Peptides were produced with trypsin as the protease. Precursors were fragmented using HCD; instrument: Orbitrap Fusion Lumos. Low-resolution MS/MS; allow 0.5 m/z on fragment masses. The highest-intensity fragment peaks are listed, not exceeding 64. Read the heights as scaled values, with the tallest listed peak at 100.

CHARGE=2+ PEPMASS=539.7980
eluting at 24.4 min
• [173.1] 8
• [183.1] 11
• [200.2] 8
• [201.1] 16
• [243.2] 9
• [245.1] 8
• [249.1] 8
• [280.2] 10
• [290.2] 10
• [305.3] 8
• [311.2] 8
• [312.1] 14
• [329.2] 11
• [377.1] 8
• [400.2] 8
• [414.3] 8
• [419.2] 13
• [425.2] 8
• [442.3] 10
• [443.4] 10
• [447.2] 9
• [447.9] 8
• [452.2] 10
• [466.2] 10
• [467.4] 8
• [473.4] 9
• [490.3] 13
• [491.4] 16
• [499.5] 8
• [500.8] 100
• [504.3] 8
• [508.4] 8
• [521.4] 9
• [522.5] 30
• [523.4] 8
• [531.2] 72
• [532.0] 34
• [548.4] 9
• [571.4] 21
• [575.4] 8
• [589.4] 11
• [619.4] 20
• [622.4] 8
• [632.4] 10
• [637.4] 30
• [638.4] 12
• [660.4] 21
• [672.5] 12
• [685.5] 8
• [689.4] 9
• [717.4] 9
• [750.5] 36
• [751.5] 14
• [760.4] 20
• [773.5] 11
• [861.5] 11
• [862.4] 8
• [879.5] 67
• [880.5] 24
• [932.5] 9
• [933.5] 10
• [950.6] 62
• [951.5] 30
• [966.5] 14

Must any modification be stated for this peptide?
No, none to report.

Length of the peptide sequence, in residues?
A total of 10 residues.

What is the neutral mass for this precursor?
That works out to 1077.581 Da: (m/z − 1.00728) × 2.

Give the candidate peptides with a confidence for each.
KAEIFANGTK
Est. probability: 99%
Could also be: -

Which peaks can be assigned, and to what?
ion	m/z
b2-17	183.1
b2	200.2
y3	305.3
b3-18	311.2
b3-17	312.1
b3	329.2
a4	414.3
y4	419.2
b4-17	425.2
b4	442.3
y5	490.3
prec-18^2+	531.2
b5-18	571.4
b5	589.4
y6-18	619.4
y6	637.4
y6 M+1	638.4
b6	660.4
y7	750.5
y7 M+1	751.5
y8-18	861.5
y8	879.5
y8 M+1	880.5
b9	932.5
y9	950.6
y9 M+1	951.5

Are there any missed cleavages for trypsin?
1 found, after K1.